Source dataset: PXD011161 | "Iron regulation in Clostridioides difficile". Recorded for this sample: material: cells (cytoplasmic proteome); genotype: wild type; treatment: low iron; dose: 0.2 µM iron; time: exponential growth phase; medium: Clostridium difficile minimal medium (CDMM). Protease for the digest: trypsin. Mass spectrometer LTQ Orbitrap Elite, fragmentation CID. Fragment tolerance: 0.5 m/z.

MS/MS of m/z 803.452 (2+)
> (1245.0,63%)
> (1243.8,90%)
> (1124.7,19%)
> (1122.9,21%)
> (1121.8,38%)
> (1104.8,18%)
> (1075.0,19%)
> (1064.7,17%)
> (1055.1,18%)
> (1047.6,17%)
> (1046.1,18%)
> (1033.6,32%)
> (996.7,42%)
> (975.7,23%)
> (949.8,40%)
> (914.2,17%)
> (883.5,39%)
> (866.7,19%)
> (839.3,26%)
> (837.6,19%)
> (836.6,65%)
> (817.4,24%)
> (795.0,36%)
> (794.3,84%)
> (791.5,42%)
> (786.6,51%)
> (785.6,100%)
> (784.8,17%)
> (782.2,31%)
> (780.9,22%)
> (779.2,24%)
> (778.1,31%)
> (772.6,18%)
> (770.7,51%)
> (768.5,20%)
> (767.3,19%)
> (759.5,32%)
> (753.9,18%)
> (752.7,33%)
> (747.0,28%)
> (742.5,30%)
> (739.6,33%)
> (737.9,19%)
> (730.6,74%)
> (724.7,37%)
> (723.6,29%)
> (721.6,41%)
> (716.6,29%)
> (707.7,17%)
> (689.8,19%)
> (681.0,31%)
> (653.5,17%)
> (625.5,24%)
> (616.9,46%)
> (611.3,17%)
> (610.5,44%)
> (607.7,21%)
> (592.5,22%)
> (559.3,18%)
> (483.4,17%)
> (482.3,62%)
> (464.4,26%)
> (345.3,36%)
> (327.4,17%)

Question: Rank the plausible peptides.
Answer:
* GGLEQGDIIIKHPTK (confidence 0.99)

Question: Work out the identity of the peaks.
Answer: 345.3: y(3); 482.3: y(4); 610.5: y(5); 723.6: y(6); 836.6: y(7); 949.8: y(8); 1064.7: y(9); 1121.8: y(10); 625.5: y(11) 2+; 883.5: b(9); 996.7: b(10); 1124.7: b(11); 730.6: b(14) 2+; 464.4: y(4)-H2O; 592.5: y(5)-H2O; 1243.8: b(12)-H2O; 742.5: a(8); 794.3: precursor-H2O 2+; 483.4: y(4) M+1; 611.3: y(5) M+1; 837.6: y(7) M+1; 1122.9: y(10) M+1; 1245.0: b(12)-H2O M+1